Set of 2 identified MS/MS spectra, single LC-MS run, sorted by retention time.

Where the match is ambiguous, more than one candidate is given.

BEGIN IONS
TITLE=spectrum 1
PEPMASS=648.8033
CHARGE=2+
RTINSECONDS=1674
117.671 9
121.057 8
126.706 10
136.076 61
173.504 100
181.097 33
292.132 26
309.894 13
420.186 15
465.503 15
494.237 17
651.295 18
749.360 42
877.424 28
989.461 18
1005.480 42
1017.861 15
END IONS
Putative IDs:
  YQQQVSEMQR (0.90)
Intensity explained: 49% | Protein: MYH6_7 (MEDL_36678, A0A8S3SV11) | Residues whose order the peaks leave open: Y1-Q2, V5-R10
Peak identities: 136.08 (Imm-Y), 292.13 (b2), 420.19 (b3), 494.24 (y8-H2O(2+)), 749.36 (y6), 877.42 (y7), 1005.48 (y8)

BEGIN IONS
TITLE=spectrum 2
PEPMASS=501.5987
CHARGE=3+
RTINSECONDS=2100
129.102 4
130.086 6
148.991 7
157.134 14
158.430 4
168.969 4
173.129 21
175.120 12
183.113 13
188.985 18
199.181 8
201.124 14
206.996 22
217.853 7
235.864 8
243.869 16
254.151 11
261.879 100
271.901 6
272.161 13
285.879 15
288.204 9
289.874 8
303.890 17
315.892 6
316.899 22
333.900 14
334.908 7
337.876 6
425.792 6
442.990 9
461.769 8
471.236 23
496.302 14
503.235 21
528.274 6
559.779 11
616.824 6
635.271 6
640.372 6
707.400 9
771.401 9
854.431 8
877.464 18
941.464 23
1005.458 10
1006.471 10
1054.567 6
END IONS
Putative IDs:
  LSAIISM(ox)M(ox)QAHIR (0.98)
Intensity explained: 37% | Protein: MYH6_7 (MEDL_36671, A0A8S3SYT5) | Residues whose order the peaks leave open: L1-S2, S6-M7, M8-Q9, A10-H11
Peak identities: 173.13 (a2), 175.12 (y1), 183.11 (b2-H2O), 201.12 (b2), 254.15 (b3-H2O), 272.16 (b3), 288.20 (y2), 471.24 (y8-CH4SO(2+)), 496.30 (y4), 503.24 (y8(2+)), 559.78 (y9(2+)), 707.40 (y6-CH4SO), 771.40 (y6), 854.43 (y7-CH4SO), 941.46 (y8-CH4SO), 1005.46 (y8), 1006.47 (y8 M+1)

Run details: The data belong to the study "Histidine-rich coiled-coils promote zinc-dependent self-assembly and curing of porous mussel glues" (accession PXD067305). This one is from Mytilus edulis. Digestion: trypsin. Source instrument: Orbitrap Fusion.